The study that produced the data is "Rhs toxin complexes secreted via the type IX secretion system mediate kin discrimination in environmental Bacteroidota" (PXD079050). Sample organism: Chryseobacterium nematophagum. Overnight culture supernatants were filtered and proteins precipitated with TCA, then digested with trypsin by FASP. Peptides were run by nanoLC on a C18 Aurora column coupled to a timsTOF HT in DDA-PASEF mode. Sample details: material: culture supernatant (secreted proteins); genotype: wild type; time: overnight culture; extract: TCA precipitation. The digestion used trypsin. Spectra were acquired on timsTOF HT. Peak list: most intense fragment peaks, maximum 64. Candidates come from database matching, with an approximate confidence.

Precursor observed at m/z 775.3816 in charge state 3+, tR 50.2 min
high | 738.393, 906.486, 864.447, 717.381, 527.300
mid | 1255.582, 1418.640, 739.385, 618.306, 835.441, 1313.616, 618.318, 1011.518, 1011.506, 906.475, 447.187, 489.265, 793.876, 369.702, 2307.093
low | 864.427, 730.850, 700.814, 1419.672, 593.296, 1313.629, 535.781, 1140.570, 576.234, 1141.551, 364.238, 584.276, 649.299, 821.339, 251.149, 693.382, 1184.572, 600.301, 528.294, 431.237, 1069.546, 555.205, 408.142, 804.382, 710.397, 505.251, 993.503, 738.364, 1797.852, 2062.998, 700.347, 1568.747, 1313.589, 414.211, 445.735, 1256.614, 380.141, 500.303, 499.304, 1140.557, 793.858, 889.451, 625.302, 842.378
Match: HIIYPNPAYDEFFVENIDK (secure)
Mods: none; Calculated monoisotopic mass: 2323.1161 Da; Error: +3.0 ppm; Explained intensity: 76%; Protein's organism: Chryseobacterium nematophagum; Measured neutral mass: 2323.123 Da; Residues whose order the peaks leave open: H1-I2, P5-N6, N16-I17, D18-K19
What each peak is: b2 251.149; b3 364.238; b6 2+ 369.702; int. YDE 408.142; int. PAYD 447.187; y4 489.265; a4 499.304; b4 527.300; int. YDEF 555.205; int. PAYDE 576.234; b10-NH3 2+ 584.276; y5-H2O 600.301; y5 618.306; y6-NH3 700.347; y11-H2O 2+ 700.814; a6 710.397; y6 717.381; b12 2+ 730.850; b6 738.393; y13 2+ 793.876; b13 2+ 804.382; b7 835.441; y14-NH3 2+ 842.378; y7 864.447; b8-NH3 889.451; b8 906.486; y8-H2O 993.503; y8 1011.518; b9 1069.546; y9 1140.557; b10 1184.572; y10 1255.582; b11 1313.616; y11 1418.640; y13-H2O 1568.747; y15 1797.852; b17 2062.998